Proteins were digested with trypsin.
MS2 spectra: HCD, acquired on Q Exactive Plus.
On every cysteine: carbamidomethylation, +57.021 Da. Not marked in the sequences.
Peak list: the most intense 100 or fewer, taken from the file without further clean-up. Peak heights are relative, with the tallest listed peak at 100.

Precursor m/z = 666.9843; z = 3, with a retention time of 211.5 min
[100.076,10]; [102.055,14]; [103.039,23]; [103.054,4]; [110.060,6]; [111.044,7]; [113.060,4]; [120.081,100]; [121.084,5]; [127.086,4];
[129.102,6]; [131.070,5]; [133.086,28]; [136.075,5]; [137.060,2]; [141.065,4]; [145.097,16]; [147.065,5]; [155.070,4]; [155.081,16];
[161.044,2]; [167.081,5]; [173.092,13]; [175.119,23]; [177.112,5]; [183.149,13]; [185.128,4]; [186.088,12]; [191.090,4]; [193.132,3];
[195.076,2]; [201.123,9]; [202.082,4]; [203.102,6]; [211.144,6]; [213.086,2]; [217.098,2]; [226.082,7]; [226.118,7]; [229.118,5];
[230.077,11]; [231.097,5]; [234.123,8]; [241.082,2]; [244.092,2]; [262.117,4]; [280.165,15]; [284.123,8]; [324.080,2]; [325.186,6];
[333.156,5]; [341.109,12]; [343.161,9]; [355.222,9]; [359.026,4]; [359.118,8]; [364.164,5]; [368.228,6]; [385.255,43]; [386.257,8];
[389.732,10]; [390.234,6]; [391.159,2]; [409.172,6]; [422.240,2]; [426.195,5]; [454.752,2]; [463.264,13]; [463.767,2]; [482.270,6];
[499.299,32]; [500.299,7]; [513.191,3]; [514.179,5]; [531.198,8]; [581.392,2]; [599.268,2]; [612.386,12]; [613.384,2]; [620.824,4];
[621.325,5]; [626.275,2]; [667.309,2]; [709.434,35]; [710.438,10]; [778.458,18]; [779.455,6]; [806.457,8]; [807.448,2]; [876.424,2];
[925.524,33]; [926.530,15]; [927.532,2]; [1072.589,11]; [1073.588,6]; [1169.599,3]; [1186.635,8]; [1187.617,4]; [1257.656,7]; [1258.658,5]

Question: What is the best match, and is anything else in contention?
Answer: ATENDIANFFS(ph)PLNPIR (prob. 99%)

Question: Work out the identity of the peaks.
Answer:
175.119 y1
385.255 y3
193.132 y3²⁺
499.299 y4
612.386 y5
709.434 y6
355.222 y6²⁺
876.424 y7
173.092 b2
531.198 b5
368.228 y3-NH3
482.270 y4-NH3
778.458 y7-H3PO4
389.732 y7-H3PO4²⁺
925.524 y8-H3PO4
463.264 y8-H3PO4²⁺
1072.589 y9-H3PO4
1186.635 y10-H3PO4
1257.656 y11-H3PO4
155.081 b2-H2O
284.123 b3-H2O
513.191 b5-H2O
514.179 b5-NH3
626.275 b6-H2O
145.097 a2
183.149 int PL-CO
185.128 int IA
186.088 int AN
201.123 int DI-CO
202.082 int ND-CO
203.102 int TE-CO
211.144 int PL
213.086 int TE-H2O
226.082 int EN-H2O
229.118 int DI
230.077 int ND
231.097 int TE
234.123 int NF-CO
244.092 int EN
262.117 int NF
325.186 int PLN
333.156 int ANF
341.109 int END-H2O
343.161 int NDI
359.118 int END
422.240 int PLNP
102.055 imm(E)
120.081 imm(F)
121.084 imm(F) iso1
386.257 y3 iso1
390.234 y7-H3PO4²⁺ iso1
463.767 y8-H3PO4²⁺ iso1
500.299 y4 iso1
613.384 y5 iso1
710.438 y6 iso1
779.455 y7-H3PO4 iso1
926.530 y8-H3PO4 iso1
927.532 y8-H3PO4 iso2
1073.588 y9-H3PO4 iso1
1258.658 y11-H3PO4 iso1

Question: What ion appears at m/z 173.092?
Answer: m/z 173.092, ion b2, the first 2 residues (AT), charge 1+.

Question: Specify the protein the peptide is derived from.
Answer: Heterogeneous nuclear ribonucleoprotein H3 (HNRNPH3, P31942), residues 206 to 222.

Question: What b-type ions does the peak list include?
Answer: b2 and b5.